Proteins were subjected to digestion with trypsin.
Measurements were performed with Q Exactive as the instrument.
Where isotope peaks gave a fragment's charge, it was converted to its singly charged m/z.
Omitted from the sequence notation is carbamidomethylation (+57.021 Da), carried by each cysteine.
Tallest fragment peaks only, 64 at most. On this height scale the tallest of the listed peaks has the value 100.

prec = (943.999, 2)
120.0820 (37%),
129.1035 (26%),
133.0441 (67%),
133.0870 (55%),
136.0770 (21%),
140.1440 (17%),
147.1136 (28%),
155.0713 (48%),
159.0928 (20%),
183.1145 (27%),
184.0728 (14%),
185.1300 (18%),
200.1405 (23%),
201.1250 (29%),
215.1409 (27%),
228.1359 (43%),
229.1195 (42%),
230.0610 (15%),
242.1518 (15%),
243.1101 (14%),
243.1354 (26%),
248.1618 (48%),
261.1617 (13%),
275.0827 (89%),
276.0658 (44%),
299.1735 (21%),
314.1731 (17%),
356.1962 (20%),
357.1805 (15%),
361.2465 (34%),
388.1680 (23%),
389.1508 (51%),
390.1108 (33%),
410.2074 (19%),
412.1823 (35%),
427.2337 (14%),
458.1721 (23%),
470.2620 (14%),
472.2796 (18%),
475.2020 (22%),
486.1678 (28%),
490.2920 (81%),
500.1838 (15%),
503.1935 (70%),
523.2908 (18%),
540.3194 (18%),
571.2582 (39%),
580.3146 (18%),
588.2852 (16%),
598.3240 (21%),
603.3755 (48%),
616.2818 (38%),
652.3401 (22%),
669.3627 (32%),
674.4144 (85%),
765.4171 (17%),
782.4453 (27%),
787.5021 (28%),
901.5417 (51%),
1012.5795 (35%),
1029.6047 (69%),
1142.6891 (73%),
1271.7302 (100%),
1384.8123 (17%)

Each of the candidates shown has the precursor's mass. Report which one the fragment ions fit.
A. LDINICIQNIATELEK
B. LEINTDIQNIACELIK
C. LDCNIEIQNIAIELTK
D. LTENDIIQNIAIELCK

Candidate C, LDCNIEIQNIAIELTK. b and y ions matched in the spectrum: 2 for A, 3 for B, 16 for C and 2 for D.

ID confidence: very strong, 99%
Peaks accounted for: y1 = 147.1136 | y2 = 248.1618 | y3 = 361.2465 | y4 = 490.2920 | y5 = 603.3755 | y6 = 674.4144 | y7 = 787.5021 | y8 = 901.5417 | y9 = 1029.6047 | y10 = 1142.6891 | y11 = 1271.7302 | y12 = 1384.8123 | b2 = 229.1195 | b3 = 389.1508 | b4 = 503.1935 | b5 = 616.2818 | y1-18 = 129.1035 | y4-18 = 472.2796 | y9-17 = 1012.5795 | b4-17 = 486.1678 | a2 = 201.1250 | a4 = 475.2020 | a5 = 588.2852 | internal IA = 185.1300 | internal NI-28 = 200.1405 | internal LT = 215.1409 | internal NI = 228.1359 | internal IQ = 242.1518 | internal QN = 243.1101 | internal IE = 243.1354 | internal CN = 275.0827 | internal DC = 276.0658 | internal NIA = 299.1735 | internal AIE = 314.1731 | internal IQN = 356.1962 | internal NIE = 357.1805 | internal CNI = 388.1680 | internal DCN = 390.1108 | internal QNIA = 427.2337 | internal NIEI = 470.2620 | Imm-C(cam) = 133.0441